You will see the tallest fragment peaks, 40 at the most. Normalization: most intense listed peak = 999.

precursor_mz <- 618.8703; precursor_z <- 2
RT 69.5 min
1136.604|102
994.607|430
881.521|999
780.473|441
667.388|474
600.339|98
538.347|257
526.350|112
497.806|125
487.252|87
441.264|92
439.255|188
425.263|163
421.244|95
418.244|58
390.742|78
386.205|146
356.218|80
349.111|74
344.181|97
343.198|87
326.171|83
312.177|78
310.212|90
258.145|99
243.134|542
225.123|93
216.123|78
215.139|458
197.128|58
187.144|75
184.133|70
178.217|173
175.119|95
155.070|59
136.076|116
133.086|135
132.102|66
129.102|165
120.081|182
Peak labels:
mz,ion
175.119,y1 +R
312.177,y2 +H
425.263,y3 +I
538.347,y4 +L
667.388,y5 +E
780.473,y6 +L
390.742,y6(2+)
881.521,y7 +T
441.264,y7(2+)
994.607,y8 +I
497.806,y8(2+)
243.134,b2 +EL
356.218,b3 +I
225.123,b2-18
439.255,b4-18
215.139,a2
326.171,int. TLE-18
344.181,int. TLE
Peptide matches:
#1 ELITLELIHR	50%
#2 ELITLEIIHR	50%

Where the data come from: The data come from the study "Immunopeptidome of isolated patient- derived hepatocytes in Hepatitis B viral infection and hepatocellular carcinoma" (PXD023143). Taxonomy: Homo sapiens. Conditions of this sample: extract: HLA-I bound peptides (immunoprecipitation). Undigested sample; no protease applied. Instrument and fragmentation method: Orbitrap Fusion Lumos, HCD.